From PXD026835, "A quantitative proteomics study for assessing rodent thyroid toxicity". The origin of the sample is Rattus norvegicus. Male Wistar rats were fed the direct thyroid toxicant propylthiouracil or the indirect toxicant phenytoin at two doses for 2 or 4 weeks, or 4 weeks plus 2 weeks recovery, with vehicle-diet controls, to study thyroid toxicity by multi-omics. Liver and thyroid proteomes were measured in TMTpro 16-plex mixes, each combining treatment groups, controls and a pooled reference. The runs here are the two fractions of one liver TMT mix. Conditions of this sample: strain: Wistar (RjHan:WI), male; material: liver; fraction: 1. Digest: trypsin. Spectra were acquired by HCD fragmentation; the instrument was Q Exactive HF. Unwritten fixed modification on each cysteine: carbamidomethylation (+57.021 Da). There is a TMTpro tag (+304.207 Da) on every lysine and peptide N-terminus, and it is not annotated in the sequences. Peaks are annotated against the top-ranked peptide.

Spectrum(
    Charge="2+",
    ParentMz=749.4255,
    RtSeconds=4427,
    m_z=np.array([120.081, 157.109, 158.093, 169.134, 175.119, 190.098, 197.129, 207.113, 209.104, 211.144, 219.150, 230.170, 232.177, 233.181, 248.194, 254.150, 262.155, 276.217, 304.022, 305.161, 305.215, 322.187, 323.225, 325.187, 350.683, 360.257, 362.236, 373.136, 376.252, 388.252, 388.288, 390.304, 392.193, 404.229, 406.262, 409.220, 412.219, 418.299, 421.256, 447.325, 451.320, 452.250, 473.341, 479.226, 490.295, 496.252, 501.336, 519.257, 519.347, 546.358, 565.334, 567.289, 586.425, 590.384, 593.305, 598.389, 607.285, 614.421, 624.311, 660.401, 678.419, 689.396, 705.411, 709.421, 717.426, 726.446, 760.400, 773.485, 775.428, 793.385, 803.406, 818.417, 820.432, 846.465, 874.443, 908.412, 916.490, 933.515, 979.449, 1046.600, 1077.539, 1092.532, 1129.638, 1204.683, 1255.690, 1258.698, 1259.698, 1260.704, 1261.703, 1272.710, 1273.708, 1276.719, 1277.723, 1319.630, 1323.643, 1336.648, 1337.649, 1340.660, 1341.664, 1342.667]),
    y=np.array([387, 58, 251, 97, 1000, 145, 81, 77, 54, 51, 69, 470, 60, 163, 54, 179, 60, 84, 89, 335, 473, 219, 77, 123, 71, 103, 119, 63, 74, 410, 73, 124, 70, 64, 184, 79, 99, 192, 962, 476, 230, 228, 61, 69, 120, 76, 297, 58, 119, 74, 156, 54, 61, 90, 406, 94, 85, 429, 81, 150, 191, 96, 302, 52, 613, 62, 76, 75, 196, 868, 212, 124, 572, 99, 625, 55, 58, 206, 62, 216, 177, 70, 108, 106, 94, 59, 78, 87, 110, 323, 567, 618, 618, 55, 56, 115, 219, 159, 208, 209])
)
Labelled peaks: {"175.119": "y1", "717.426": "prec-CH4SO^2", "820.432": "y6", "305.215": "intact tag", "614.421": "b3-CH4SO", "501.336": "b2-CH4SO", "158.093": "y1-NH3", "452.250": "b1", "1046.600": "y8", "803.406": "y6-NH3", "933.515": "y7", "678.419": "b3", "565.334": "b2", "157.109": "y1-H2O", "916.490": "y7-NH3"}
Putative IDs: {"M(ox)LLHQRSHR": "probable, 95%"}
PTMs: oxidation on M1
Monoisotopic mass: 1496.8319 Da
Mass error: +3.0 ppm
Matched intensity: 25%
Apparently also in the isolation window: TLADAEGDVFR (2+, m/z 749.40): y2 322.187, y3 421.256, b2 519.347, b3 590.384, y5 593.305, b4 705.411, y7 793.385, y8 908.412, y9 979.449, b8 1077.539, y10 1092.532